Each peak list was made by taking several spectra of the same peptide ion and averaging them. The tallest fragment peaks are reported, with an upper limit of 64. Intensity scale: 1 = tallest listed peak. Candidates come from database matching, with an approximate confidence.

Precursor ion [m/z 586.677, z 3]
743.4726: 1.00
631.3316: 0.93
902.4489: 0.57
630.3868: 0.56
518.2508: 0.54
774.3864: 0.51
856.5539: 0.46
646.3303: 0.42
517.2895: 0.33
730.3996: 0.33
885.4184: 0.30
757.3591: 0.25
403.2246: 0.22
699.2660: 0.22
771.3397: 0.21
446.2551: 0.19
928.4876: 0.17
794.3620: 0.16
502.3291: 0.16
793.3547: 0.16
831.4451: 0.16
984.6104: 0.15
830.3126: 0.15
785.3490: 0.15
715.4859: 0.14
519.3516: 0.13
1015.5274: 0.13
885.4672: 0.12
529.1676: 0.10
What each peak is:
mz,ion
446.2551,y4+
517.2895,y5+ +A
646.3303,y6+ +E
774.3864,y7+ +Q
902.4489,y8+ +Q
1015.5274,y9+ +I
502.3291,b4+
630.3868,b5+ +Q
743.4726,b6+ +L
856.5539,b7+ +I
984.6104,b8+ +Q
757.3591,y7-NH3+
885.4184,y8-NH3+
715.4859,a6+
Assignment: KLIFQLIQQEAADLK
Certainty: almost certain
Modifications: none | Explained intensity: 58%

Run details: Organism: Zea mays. Precursor fragmentation: CID.